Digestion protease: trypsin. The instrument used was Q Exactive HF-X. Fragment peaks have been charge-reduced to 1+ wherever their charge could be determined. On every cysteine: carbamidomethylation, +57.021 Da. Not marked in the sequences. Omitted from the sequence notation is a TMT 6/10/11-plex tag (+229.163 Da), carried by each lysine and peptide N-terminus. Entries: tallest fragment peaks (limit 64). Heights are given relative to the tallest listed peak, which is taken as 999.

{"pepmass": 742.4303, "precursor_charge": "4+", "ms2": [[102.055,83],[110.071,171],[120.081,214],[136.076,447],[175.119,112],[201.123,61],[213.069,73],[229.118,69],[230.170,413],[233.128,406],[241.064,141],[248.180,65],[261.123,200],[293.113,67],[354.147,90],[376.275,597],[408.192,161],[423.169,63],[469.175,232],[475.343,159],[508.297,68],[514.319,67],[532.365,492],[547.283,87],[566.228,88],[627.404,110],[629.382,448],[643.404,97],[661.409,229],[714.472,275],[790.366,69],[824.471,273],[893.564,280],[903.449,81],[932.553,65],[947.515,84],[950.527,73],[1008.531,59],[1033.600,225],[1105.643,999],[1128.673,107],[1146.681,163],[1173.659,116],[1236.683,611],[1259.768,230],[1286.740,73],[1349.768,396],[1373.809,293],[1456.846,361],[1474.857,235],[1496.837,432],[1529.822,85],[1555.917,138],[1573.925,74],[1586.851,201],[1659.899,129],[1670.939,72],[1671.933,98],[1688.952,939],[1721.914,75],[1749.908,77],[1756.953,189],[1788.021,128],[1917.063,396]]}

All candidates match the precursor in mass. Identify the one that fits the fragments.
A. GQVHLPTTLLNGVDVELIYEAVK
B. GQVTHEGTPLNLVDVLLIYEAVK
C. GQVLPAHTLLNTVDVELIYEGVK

Selected: C, GQVLPAHTLLNTVDVELIYEGVK.

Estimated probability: 99%
Fragment matches: 376.275 is y1+; 475.343 is y2+; 532.365 is y3+; 661.409 is y4+; 824.471 is y5+; 514.319 is b3+; 627.404 is b4+; 932.553 is b7+; 1033.600 is b8+; 1146.681 is b9+; 1259.768 is b10+; 1373.809 is b11+; 1474.857 is b12+; 1573.925 is b13+; 1688.952 is b14+; 1788.021 is b15+; 1917.063 is b16+; 643.404 is y4-H2O+; 508.297 is b8-H2O++; 1128.673 is b9-H2O+; 1456.846 is b12-H2O+; 1555.917 is b13-H2O+; 1670.939 is b14-H2O+; 1671.933 is b14-NH3+; 950.527 is b16-NH3++; 201.123 is int(TV); 229.118 is int(VE); 293.113 is int(YE); 102.055 is immonium E; 110.071 is immonium H; 136.076 is immonium Y; 230.170 is cleaved tag